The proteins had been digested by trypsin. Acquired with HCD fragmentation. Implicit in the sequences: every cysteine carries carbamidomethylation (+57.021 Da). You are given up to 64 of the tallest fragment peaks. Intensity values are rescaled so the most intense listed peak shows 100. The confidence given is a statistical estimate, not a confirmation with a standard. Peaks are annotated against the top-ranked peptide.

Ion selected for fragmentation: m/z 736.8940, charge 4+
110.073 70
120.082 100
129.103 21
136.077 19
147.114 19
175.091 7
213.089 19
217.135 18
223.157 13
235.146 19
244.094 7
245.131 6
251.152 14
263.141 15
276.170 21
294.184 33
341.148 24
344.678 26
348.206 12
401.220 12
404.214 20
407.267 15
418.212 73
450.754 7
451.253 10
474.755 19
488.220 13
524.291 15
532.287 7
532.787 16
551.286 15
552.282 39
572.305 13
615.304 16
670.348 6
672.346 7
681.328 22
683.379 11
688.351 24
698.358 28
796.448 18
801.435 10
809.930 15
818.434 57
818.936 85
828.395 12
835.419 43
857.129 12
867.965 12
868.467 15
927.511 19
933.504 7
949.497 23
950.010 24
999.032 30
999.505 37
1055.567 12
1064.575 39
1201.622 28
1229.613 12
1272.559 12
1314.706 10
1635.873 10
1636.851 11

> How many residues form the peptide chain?
24 residues long.

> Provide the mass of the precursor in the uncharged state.
Mass (neutral) 2943.547 Da, computed as (m/z − 1.00728) × 4.

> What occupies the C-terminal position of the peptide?
K (lysine).

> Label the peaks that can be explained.
147.114: y1, 294.184: y2, 407.267: y3, 683.379: y5, 927.511: y7, 1064.575: y8, 532.787: y8++, 1201.622: y9, 401.220: y9+++, 1314.706: y10, 1635.873: y13, 818.434: y13++, 867.965: y14++, 949.497: y15++, 999.032: y16++, 1055.567: y17++, 245.131: b2, 488.220: b4, 698.358: b6, 835.419: b7, 418.212: b7++, 474.755: b8++, 524.291: b9++, 933.504: b23+++, 129.103: y1-H2O, 809.930: y13-NH3++, 681.328: b6-NH3, 217.135: a2, 213.089: int. PD, 223.157: int. IH-CO, 235.146: int. VY-CO, 244.094: int. DQ, 251.152: int. IH, 263.141: int. VY, 341.148: int. PDQ, 348.206: int. PIH, 551.286: int. PDQPI, 688.351: int. PDQPIH, 110.073: imm. H, 120.082: imm. F, 136.077: imm. Y, 818.936: y13++ isotope, 868.467: y14++ isotope

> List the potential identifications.
FPDQPIHIVYVPSHLHHMLFELFK (firm)

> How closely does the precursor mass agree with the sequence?
From the calculated m/z, 736.8887, an error of +7.2 ppm follows.

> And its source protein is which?
[Pyruvate dehydrogenase (acetyl-transferring)] kinase isozyme 4, mitochondrial (PDK4, Q16654), residues 234 to 257.

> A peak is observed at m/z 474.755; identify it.
The m/z 474.755 peak is b8++, meaning the first 8 residues (FPDQPIHI), charge 2+.